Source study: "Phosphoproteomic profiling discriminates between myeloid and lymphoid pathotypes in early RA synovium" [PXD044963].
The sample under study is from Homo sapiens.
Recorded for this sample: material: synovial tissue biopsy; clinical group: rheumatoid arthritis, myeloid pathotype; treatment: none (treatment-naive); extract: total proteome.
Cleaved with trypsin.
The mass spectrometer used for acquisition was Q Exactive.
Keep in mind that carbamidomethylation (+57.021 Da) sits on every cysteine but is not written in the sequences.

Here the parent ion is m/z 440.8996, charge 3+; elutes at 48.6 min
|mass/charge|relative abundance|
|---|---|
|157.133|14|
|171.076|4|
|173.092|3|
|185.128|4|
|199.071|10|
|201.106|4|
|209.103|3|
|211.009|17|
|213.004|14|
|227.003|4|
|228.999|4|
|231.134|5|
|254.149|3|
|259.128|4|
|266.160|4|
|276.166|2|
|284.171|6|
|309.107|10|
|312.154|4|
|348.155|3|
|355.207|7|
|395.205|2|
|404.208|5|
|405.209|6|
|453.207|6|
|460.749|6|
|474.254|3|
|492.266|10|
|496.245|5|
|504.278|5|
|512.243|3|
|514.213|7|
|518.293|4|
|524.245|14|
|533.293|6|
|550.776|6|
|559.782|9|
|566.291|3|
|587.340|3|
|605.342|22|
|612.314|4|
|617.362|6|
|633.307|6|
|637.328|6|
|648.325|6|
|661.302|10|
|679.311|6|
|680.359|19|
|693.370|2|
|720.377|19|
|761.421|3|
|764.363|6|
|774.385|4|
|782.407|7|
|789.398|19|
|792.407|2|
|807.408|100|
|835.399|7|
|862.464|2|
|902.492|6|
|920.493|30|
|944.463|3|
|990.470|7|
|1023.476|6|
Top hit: ALSELSDLHAHK 0.99
Modified residues: none | Chemical formula: C57H93N17O19 | Error: -4.8 ppm | Matched intensity: 47% | Cleavages seen: 7 of 11 | Protein: Hemoglobin subunit alpha (HBA, P01966) | Protein positions: 80-91 | Precursor neutral mass: 1319.677 Da | Peptide ends: one end was not made by the enzyme | Residues the ladder does not order: A1-L2, S3-E4, D7-L8, H11-K12
Fragment annotation:
157.133,a2
185.128,b2
209.103,int(HA)
254.149,b3-H2O
266.160,y2-H2O
284.171,y2
355.207,y3
395.205,y7-H2O 2+
404.208,y7 2+
453.207,int(SDLH)
460.749,y8 2+
474.254,y4-H2O
492.266,y4
559.782,y10-H2O 2+
720.377,y6
789.398,y7-H2O
807.408,y7
920.493,y8